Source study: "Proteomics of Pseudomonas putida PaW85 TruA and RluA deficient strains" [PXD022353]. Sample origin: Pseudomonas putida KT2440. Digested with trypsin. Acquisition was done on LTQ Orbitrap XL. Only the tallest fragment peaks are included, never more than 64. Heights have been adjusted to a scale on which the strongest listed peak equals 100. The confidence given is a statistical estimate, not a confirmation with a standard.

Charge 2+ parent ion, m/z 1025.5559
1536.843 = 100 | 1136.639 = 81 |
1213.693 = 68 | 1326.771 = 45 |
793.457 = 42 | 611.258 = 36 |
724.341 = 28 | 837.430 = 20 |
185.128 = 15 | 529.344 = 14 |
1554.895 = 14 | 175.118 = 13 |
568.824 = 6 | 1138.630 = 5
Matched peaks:
175.118: y1
529.344: y5
1213.693: y12
1326.771: y13
1554.895: y15
611.258: b5
724.341: b6
837.430: b7
185.128: int(AL)
Candidate: VVC[Carbamidomethyl]HDILGQTALVDLAGLR
Assignment confidence: 90%
Next best: none found
Modified residues: carbamidomethylation on C3
Intensity explained: 52%
Bonds covered: 6 of 18
Organism: Pseudomonas putida
Precursor neutral mass: 2049.097 Da
Stretches of unproven order: V1-H4, G8-D14, L15-L18